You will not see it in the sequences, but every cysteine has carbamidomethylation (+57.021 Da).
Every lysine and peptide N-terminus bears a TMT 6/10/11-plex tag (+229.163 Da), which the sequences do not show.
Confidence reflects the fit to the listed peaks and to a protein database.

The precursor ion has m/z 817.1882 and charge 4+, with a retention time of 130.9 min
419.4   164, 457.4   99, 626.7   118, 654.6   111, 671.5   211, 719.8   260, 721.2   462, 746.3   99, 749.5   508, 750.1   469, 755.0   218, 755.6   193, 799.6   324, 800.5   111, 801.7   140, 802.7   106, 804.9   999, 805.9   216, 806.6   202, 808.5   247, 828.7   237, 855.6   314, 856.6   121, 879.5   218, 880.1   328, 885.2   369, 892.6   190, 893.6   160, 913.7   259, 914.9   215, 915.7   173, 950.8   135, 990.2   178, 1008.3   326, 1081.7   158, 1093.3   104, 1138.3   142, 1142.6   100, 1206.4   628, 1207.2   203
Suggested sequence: LPVQTSPEGLDAAFIGVPLDTGTSNRPGAR
Match probability: 90%
Other candidates: none
PTMs: only the fixed ones | Molecular formula: C140[13C]4H234N39[15N]O46 | Bond coverage: 8 of 29 | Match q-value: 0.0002 | Protein match: Guanidino acid hydrolase, mitochondrial (AGMAT, Q9BSE5) | Location: 62-91 | Residues the ladder does not order: L1-S6, P7-E8, G9-L10, F14-I15, P18-R30
Ion assignments: y24+++ at 804.9, y24++ at 1206.4, y15++ at 749.5, y14++ at 721.2, b15++ at 885.2, y20++ at 1008.3, b6+ at 855.6, b16++ at 913.7, y17++ at 879.5, y13++ at 671.5, b8+ at 1081.7, y19++ at 950.8, b6+ M+1 at 856.6, y22++ at 1093.3

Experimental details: The biological source of the sample is Homo sapiens. The digest was prepared with trypsin. The instrument was Orbitrap Fusion Lumos, and the fragmentation method was CID. MS2 resolution: low (0.5 m/z tolerance).